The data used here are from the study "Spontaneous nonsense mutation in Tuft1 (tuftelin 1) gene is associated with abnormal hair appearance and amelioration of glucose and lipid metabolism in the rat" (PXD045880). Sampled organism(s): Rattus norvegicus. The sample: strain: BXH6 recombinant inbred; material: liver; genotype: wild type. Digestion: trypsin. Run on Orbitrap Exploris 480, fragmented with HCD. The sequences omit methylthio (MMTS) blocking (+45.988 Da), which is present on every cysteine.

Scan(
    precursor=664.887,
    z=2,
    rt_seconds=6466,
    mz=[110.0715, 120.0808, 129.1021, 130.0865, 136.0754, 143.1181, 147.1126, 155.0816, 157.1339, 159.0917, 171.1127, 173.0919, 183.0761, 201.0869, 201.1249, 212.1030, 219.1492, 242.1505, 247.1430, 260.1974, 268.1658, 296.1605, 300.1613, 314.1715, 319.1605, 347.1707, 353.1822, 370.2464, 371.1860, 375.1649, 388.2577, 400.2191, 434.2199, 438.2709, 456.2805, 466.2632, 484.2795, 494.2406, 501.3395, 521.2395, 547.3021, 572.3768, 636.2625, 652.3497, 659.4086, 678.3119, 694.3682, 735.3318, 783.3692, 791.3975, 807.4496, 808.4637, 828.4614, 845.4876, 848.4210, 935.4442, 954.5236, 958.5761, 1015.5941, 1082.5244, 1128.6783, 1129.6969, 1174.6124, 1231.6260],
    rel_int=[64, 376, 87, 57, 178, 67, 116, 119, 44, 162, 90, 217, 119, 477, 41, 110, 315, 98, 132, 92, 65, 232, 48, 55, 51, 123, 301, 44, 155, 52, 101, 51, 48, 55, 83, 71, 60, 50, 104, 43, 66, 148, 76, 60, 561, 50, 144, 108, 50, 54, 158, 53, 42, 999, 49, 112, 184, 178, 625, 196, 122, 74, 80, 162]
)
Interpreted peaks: 147.1126 y1, 260.1974 y2, 388.2577 y3, 501.3395 y4, 572.3768 y5, 659.4086 y6, 845.4876 y7, 958.5761 y8, 1015.5941 y9, 1128.6783 y10, 201.0869 b2, 314.1715 b3, 484.2795 b5, 129.1021 y1-H2O, 130.0865 y1-NH3, 370.2464 y3-H2O, 828.4614 y7-NH3, 183.0761 b2-H2O, 296.1605 b3-H2O, 353.1822 b4-H2O, 466.2632 b5-H2O, 652.3497 b6-H2O, 173.0919 a2, 456.2805 a5, 143.1181 int LG-CO, 171.1127 int LG, 242.1505 int LQ, 400.2191 int SALQ, 159.0917 imm W
First choice: EALGLWSALQLK
Reliability: 99%
Chemical formula: C62H101N15O17; Bonds covered: 10 of 11